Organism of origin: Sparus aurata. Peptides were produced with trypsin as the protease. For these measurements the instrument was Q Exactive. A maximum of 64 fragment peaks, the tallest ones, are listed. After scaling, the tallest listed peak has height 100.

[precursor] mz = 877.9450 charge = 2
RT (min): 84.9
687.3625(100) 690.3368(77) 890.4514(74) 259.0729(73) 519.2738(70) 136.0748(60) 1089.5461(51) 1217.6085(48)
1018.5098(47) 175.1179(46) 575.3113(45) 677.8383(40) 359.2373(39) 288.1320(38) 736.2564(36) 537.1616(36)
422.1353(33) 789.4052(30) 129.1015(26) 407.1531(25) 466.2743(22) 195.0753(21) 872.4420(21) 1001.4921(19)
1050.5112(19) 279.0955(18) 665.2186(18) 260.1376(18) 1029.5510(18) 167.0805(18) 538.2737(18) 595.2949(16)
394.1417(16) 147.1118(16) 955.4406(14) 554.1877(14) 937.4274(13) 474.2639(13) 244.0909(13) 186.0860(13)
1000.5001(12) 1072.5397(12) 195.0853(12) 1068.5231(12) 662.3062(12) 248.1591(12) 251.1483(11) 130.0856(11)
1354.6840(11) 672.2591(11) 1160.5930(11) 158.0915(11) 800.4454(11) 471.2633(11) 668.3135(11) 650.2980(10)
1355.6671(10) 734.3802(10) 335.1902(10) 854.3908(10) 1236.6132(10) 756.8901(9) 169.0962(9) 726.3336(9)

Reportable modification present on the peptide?
Modifications to report: none.

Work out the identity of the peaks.
y1-H2O at 129.10, y1-NH3 at 130.09, y1 at 147.11, y2 at 248.16, a2 at 260.14, b2 at 288.13, y3 at 335.19, y5 at 519.27, b4 at 538.27, b5 at 595.29, y14 2+ at 677.84, y7 at 687.36, b6 at 726.33, y15 2+ at 734.38, y8 at 800.45, b8 at 854.39, b9-H2O at 937.43, b9 at 955.44, y11 at 1029.55, b10-H2O at 1050.51, b10 at 1068.52, y12 at 1160.59, y13 at 1217.61, b12 at 1236.61

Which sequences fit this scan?
TWLHGMGATIPAPSSTK
Confidence in the match: secure, 99%

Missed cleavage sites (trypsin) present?
Missed cleavages: none.

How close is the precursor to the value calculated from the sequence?
The calculated m/z is 877.9483, so the error is -3.8 ppm.

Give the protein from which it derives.
ST13 Hsp70 interacting protein (st13, A0A671VZB6), residues 33 to 49.

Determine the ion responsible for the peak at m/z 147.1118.
Ion y1 is the peak at m/z 147.1118: the last residue (K), charge 1+.